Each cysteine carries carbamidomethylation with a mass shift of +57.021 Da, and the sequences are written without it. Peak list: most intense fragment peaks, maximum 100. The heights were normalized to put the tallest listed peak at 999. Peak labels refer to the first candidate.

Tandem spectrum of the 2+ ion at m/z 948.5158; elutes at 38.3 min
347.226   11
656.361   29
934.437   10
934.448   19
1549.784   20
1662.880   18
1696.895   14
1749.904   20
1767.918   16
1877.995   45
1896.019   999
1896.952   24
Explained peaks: 347.226 (y(3)), 656.361 (b(6)), 934.448 (b(8)), 1549.784 (b(14)), 1662.880 (b(15)), 1696.895 (y(15)), 1749.904 (b(16)), 1767.918 (y(16)), 1896.019 (prec)
Suggested sequence: KADIEVYDMSGKLVISK
Conf.: probable, 90%
Formula: C84H142N20O27S
Theoretical neutral mass: 1895.0074 Da
Precursor error: +5.1 ppm
Backbone bonds with an ion: 7 of 16
Neutral mass: 1895.017 Da
Stretches of unproven order: D3-V6, Y7-D8, M9-V14

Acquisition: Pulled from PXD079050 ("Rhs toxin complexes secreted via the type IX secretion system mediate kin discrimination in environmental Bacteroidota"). Taxonomy: Chryseobacterium nematophagum. Recorded for this sample: material: culture supernatant (secreted proteins); genotype: wild type; time: overnight culture; extract: TCA precipitation. The peptides come from proteins digested with trypsin. The peptides were measured on timsTOF HT.